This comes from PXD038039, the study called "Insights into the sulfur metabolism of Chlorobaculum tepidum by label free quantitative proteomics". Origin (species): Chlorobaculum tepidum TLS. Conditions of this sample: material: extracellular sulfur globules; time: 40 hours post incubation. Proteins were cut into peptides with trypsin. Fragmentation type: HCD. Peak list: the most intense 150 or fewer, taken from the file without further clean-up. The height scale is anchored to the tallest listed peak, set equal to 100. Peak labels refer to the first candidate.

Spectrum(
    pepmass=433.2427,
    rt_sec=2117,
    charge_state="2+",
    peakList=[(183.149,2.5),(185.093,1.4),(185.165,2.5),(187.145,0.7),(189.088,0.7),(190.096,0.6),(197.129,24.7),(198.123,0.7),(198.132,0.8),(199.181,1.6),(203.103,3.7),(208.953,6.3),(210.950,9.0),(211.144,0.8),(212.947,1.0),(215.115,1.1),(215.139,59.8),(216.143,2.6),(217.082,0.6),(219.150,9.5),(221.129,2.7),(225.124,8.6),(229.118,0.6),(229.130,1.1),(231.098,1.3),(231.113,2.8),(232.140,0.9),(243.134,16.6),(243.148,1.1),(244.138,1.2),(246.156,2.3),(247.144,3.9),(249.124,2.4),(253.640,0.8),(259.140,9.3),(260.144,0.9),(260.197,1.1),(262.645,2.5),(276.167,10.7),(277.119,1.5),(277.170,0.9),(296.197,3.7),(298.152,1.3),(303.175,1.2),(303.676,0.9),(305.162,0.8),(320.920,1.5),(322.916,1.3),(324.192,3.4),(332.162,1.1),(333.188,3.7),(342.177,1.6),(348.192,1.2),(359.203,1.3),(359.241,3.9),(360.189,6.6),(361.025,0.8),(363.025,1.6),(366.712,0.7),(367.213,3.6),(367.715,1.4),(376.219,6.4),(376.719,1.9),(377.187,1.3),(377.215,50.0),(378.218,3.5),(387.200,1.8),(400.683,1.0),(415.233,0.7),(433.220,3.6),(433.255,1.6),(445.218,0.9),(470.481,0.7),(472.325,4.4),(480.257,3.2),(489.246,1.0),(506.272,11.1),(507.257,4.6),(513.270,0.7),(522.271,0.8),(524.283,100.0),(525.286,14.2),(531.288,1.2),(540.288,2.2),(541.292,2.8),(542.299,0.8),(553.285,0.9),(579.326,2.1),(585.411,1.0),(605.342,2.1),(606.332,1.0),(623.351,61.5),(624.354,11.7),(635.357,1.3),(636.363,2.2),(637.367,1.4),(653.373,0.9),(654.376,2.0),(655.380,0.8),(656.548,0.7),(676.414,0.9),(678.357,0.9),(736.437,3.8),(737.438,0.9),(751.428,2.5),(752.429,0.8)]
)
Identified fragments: y2+ +TR 276.167, y3+ +T 377.215, y4+ +F 524.283, y4++ 262.645, y5+ +V 623.351, y6+ +L 736.437, b2+ +EL 243.134, y2-NH3+ 259.140, y3-H2O+ 359.203, y3-NH3+ 360.189, y4-H2O+ 506.272, y4-NH3+ 507.257, y4-H2O++ 253.640, y5-H2O+ 605.342, y5-H2O++ 303.175, b2-H2O+ 225.124, b3-H2O+ 324.192, a2+ 215.139, TT-H2O internal 185.093, TT internal 203.103, VF-CO internal 219.150, FT-CO internal 221.129, FT-H2O internal 231.113, VF internal 247.144, FT internal 249.124, VFT internal 348.192, a2+ isotope 216.143, b2+ isotope 244.138, y2-NH3+ isotope 260.144, y2+ isotope 277.170, y5-H2O++ isotope 303.676, y3+ isotope 378.218, y4+ isotope 525.286, y5+ isotope 624.354, y6+ isotope 737.438
What it could be:
1. ELVFTTR 99%
Modified residues: none
Elemental formula: C39H64N10O12
Calculated monoisotopic mass: 864.4705 Da
Precursor mass error: +0.4 ppm
Explained intensity: 74%
Species: Chlorobaculum tepidum
Order not shown by the fragments: T6-R7